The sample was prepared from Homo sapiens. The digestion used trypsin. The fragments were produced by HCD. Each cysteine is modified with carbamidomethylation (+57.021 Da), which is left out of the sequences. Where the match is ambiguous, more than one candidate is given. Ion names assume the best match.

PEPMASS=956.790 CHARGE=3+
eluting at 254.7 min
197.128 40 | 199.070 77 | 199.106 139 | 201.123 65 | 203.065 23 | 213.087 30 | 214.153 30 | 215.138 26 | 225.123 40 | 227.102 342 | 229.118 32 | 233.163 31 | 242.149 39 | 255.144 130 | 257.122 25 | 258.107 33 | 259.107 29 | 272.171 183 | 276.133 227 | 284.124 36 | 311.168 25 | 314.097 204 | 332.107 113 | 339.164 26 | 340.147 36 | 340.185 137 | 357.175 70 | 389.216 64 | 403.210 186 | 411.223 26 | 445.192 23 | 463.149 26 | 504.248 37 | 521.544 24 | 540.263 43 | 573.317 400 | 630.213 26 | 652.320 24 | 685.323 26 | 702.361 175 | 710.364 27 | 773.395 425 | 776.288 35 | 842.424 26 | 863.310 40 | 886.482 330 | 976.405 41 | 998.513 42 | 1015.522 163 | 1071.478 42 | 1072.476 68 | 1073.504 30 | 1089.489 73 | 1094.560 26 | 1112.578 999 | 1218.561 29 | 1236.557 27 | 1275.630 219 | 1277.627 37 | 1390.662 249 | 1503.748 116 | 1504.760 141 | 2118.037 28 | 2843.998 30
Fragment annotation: y10 1112.578, y7 773.395, y5 573.317, internal-PE 227.102, y8 886.482, y12 1390.662, internal-FQ 276.133, y11 1275.630, b3-H2O 314.097, y3 403.210, y2 272.171, y6 702.361, y9 1015.522, y13 13C 1504.760, internal-PE-CO 199.106, internal-PEI 340.185, y2-NH3 255.144, y13 1503.748, b3 332.107, b10 1089.489, internal-QID 357.175, b10-H2O 13C 1072.476, internal-SL 201.123, internal-LFQ 389.216, internal-PEIAE 540.263, b10-H2O 1071.478, b9 976.405, b8 863.310, internal-QI 242.149, internal-FQID 504.248, b7 776.288, internal-AEG 258.107, internal-ID 229.118, internal-QI-CO 214.153, b11 1236.557, y10-H2O 1094.560, b4 463.149, internal-PEIA 411.223, b6-H2O 630.213, y6-NH3 685.323, internal-QQ 257.122, b2 203.065
Shortlist: {"DSEMGQQSLLFQIDYPEIAEGIMPR as its M+1 isotope": "very likely"}
Monoisotopic mass: 2866.3517 Da | Share of listed intensity explained: 89% | Source protein: Splicing factor 3A subunit 2 (SF3A2, Q15428) | Residues: 124-148